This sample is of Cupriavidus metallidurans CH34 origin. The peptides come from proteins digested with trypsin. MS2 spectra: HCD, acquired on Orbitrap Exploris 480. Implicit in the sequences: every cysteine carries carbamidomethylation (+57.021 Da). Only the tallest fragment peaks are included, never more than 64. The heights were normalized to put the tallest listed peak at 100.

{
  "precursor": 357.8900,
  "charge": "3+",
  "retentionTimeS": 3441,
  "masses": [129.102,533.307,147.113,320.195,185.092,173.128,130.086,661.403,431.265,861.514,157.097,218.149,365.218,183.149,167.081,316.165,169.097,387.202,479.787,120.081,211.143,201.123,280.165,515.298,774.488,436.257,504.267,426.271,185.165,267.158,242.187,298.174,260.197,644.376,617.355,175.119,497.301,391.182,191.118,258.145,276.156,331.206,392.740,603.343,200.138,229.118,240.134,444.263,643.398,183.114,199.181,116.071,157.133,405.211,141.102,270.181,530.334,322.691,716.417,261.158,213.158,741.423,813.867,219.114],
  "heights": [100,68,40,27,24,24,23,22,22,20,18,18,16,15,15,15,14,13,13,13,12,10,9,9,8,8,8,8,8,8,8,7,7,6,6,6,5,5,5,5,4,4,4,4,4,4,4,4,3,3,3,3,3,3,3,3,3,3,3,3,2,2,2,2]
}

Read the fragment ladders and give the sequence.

Converting the precursor at m/z 357.8900 (3+) to neutral mass gives 1070.648 Da.

With water plus a proton (19.018) as the starting point, the y ladder from the C-terminus reads:
y1 147.113: +128.095 = K
y2 218.149: +71.036 = A
y3 365.218: +147.069 = F
y4 436.257: +71.039 = A
y5 533.307: +97.050 = P
y6 661.403: +128.096 = K
y7 774.488: +113.085 = L/I
y8 861.514: +87.026 = S
Gap from the last y ion to MH+: 210.14 = a gap consistent with L/I + P

Take a proton (1.007) as the start and read the b series from the N-terminus:
b2 211.143: +210.136 = a gap consistent with L/I + P
b3 298.174: +87.031 = S

These singly charged ions give only part of the sequence: {210.136}SLKPAFAK. I and L are not distinguished.

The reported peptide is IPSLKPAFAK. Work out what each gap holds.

- IP: calculated 210.137, observed 210.136
The whole peptide comes to 1070.649 Da, against 1070.648 measured.

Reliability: 99%
Peak annotations: y1 at 147.113 | y2 at 218.149 | y3 at 365.218 | y3++ at 183.114 | y4 at 436.257 | y5 at 533.307 | y5++ at 267.158 | y6 at 661.403 | y6++ at 331.206 | y7 at 774.488 | y8 at 861.514 | y8++ at 431.265 | y9++ at 479.787 | y9+++ at 320.195 | b2 at 211.143 | b3 at 298.174 | b5++ at 270.181 | y1-H2O at 129.102 | y1-NH3 at 130.086 | y2-H2O at 200.138 | y2-NH3 at 201.123 | y6-NH3 at 644.376 | y6-NH3++ at 322.691 | b3-H2O at 280.165 | a2 at 183.149 | int(PA-CO) at 141.102 | int(PS-CO) at 157.097 | int(PS-H2O) at 167.081 | int(PA) at 169.097 | int(PS) at 185.092 | int(AF-CO) at 191.118 | int(AF) at 219.114 | int(LK) at 242.187 | int(PAF) at 316.165 | int(PAFA) at 387.202 | int(PSLK) at 426.271 | int(KPAF) at 444.263 | immonium F at 120.081